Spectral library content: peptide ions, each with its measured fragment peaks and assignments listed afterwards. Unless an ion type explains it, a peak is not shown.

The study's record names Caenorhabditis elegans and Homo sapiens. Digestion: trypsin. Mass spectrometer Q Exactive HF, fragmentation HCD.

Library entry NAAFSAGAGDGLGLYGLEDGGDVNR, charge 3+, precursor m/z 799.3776
171.113	132	internal GL
175.119	297	y1
186.087	421	b2
215.139	138	internal LE-28
221.093	84	internal YG
229.129	121	a3
243.135	117	internal LE
257.125	413	b3
272.135	86	y2-17
289.161	183	y2
388.230	408	y3
503.256	97	y4
560.279	158	y5
617.302	886	y6
732.327	678	y7
843.353	150	y8-18
861.371	725	y8
919.399	89	b11
974.454	213	y9
1013.473	97	y10-18
1014.461	120	b12-18
1031.475	999	y10
1089.502	194	b13
1194.539	489	y11
1364.638	200	y13
Match confidence: 99%

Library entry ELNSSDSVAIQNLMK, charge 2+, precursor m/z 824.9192
129.103	427	y1-18
130.086	231	y1-17
147.113	430	y1
174.087	170	internal NS-28
202.083	302	internal NS
215.139	999	a2
225.123	379	b2-18
228.134	215	internal LN
243.132	332	b2
278.153	261	y2
339.166	536	b3-18
356.196	203	internal IQN
505.280	357	y4
616.315	210	y5-17
633.341	465	y5
746.422	352	y6
817.461	627	y7
1003.556	215	y9
1118.588	190	y10
1205.620	245	y11
Match confidence: 99%